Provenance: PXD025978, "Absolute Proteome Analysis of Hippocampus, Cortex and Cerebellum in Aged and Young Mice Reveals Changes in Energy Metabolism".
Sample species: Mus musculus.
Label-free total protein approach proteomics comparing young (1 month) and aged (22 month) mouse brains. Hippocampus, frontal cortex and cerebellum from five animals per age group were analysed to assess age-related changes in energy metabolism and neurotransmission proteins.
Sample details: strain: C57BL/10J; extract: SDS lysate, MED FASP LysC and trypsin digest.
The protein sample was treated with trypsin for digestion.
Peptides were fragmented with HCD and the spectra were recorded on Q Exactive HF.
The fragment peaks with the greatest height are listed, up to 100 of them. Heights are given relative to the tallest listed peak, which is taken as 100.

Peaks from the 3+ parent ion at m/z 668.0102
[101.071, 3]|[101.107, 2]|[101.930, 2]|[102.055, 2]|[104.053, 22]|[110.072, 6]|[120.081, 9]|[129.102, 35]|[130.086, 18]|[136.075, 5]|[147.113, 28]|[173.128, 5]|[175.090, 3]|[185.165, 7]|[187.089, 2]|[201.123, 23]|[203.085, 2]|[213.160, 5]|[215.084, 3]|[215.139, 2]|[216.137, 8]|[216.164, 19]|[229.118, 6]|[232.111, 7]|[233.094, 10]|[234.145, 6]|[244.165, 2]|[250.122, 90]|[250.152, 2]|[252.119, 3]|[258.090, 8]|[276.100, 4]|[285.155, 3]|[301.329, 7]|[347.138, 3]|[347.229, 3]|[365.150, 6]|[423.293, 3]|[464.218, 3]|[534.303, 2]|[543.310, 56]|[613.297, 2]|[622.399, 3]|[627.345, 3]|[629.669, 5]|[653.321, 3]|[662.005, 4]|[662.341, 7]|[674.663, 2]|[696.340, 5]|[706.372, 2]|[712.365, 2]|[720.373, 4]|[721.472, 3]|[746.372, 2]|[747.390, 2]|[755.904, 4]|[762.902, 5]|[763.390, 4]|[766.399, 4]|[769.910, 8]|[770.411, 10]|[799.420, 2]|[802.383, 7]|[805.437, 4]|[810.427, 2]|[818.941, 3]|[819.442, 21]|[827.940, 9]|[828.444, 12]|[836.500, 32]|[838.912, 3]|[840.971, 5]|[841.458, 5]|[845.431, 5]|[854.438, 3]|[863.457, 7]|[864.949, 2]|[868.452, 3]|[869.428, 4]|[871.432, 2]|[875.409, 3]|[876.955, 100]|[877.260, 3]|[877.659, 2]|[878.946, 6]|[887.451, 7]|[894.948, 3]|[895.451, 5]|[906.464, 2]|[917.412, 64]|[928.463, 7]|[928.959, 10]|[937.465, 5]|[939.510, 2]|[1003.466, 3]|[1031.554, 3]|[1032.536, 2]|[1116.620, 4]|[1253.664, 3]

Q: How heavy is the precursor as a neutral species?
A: In daltons, 2001.009, from (m/z − 1.00728) × 3.

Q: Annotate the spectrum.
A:
m/z 147.113: y1 +K
m/z 250.122: y2 +C
m/z 365.150: y3 +D
m/z 464.218: y4 +V
m/z 543.310: y10(2+)
m/z 887.451: y16(2+)
m/z 629.669: y17(3+) +I
m/z 229.118: b2 +DI
m/z 802.383: b7
m/z 917.412: b8 +D
m/z 720.373: b13(2+)
m/z 769.910: b14(2+) +V
m/z 819.442: b15(2+) +V
m/z 876.955: b16(2+) +D
m/z 928.463: b17(2+) +C
m/z 129.102: y1-H2O
m/z 130.086: y1-NH3
m/z 232.111: y2-H2O
m/z 233.094: y2-NH3
m/z 347.138: y3-H2O
m/z 534.303: y10-H2O(2+)
m/z 878.946: y16-NH3(2+)
m/z 868.452: b16-NH3(2+)
m/z 201.123: a2
m/z 662.005: precursor-H2O(3+)
m/z 622.399: int PARVVV
m/z 101.107: K immonium
m/z 662.341: precursor-H2O(3+) iso1
m/z 770.411: b14(2+) iso1
m/z 928.959: b17(2+) iso1

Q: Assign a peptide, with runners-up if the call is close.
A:
* DISCLNRDPARVVVVDCK 99%